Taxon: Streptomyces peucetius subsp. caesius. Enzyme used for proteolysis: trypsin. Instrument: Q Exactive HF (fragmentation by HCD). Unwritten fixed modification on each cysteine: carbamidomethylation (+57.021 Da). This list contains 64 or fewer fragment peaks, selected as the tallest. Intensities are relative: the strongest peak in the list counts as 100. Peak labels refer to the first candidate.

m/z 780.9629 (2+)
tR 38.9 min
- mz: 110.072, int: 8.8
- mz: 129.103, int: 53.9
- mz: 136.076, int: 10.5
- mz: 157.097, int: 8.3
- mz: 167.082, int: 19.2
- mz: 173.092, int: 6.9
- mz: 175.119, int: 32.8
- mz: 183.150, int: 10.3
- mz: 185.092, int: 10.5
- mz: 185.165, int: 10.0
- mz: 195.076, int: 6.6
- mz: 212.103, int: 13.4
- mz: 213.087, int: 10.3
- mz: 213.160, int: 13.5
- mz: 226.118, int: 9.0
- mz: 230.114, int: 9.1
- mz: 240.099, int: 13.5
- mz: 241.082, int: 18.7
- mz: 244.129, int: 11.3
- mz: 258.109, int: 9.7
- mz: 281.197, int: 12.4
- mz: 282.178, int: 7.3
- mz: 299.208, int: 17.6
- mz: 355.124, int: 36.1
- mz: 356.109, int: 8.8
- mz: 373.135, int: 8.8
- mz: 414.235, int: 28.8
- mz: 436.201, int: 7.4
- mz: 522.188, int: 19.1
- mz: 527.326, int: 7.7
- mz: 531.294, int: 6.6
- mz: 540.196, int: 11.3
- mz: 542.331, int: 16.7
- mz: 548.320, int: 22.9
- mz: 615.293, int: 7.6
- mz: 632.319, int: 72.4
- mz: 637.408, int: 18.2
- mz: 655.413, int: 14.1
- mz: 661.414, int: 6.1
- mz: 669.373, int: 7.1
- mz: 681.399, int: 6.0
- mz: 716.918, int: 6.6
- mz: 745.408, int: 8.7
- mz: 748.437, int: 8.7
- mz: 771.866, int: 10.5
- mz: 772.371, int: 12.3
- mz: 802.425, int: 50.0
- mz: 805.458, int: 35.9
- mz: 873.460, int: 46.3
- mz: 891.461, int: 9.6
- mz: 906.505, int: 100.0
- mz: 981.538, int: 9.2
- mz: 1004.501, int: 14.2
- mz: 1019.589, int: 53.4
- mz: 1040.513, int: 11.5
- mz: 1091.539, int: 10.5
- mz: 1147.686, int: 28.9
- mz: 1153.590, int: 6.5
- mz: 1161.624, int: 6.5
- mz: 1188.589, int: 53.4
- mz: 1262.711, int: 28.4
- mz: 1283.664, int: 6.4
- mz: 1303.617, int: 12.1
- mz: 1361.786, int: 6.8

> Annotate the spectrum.
y1 +R (175.119), y4 +PLY (548.320), y6 +SL (748.437), y7 +G (805.458), y8 +T (906.505), y9 +I (1019.589), y10 +K (1147.686), y11 +D (1262.711), y12 +V (1361.786), y12²⁺ (681.399), y13²⁺ +A (716.918), b3 +KAV (299.208), b4 +D (414.235), b5 +K (542.331), b6 +I (655.413), y4-NH3 (531.294), b3-H2O (281.197), b3-NH3 (282.178), b6-H2O (637.408), int DK (244.129), immonium Y (136.076)

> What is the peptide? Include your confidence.
#1 KAVDKITGSLPLYR, probability 99%
Likely also present: QEDPSMAGLPVCTR, 2+, precursor 780.86. Ions: b2 (258.109), b3 (373.135), y3 (436.201), y5 (632.319), y6 (745.408), y7 (802.425), y8 (873.460), y9 (1004.501), y10 (1091.539), y11 (1188.589), y12 (1303.617)